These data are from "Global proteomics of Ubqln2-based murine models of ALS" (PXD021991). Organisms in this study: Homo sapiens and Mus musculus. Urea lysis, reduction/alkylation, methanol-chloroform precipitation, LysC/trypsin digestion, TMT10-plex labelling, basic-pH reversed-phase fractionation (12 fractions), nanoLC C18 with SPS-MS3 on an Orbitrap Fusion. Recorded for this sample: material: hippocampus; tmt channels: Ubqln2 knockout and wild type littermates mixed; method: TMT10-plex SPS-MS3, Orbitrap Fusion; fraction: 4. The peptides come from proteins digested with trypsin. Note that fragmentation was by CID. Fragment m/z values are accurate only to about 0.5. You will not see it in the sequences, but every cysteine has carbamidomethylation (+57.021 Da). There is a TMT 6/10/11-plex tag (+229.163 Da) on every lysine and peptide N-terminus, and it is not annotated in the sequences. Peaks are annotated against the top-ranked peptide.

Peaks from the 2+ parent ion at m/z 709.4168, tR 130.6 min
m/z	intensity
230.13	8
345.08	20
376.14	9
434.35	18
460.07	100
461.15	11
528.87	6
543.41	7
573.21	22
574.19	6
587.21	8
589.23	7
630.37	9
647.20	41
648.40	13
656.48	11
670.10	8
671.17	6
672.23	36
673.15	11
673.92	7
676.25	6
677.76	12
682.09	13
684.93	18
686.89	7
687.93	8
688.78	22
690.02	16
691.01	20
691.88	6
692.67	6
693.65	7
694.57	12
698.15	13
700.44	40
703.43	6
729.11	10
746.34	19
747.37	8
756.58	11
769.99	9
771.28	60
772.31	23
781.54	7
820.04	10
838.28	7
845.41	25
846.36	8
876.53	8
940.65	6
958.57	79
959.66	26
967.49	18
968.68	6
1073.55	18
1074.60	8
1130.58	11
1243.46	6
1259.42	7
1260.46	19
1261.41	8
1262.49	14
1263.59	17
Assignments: 345.08 = b1, 460.07 = b2, 461.15 = b2 13C, 573.21 = b3, 574.19 = b3 13C, 647.20 = y5, 648.40 = y5 13C, 672.23 = b4, 673.15 = b4 13C, 700.44 = parent-H2O^2, 746.34 = y6, 747.37 = y6 13C, 771.28 = b5, 772.31 = b5 13C, 845.41 = y7, 846.36 = y7 13C, 958.57 = y8, 959.66 = y8 13C, 967.49 = b7, 968.68 = b7 13C, 1073.55 = y9, 1074.60 = y9 13C, 1130.58 = b8
Likeliest peptide: DDIVVPVYLR (prob. 99%)
Mods: only the fixed ones | Formula: C63[13C]4H109N14[15N]O18 | Theoretical neutral mass: 1416.8180 Da | Precursor mass error: +0.8 ppm | Matched intensity: 59% | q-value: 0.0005 | Protein: Ubiquitin carboxyl-terminal hydrolase 11 (Usp11, Q99K46) | Organism: Mus musculus | Observed mass: 1416.819 Da | Stretches of unproven order: P6-V7, L9-R10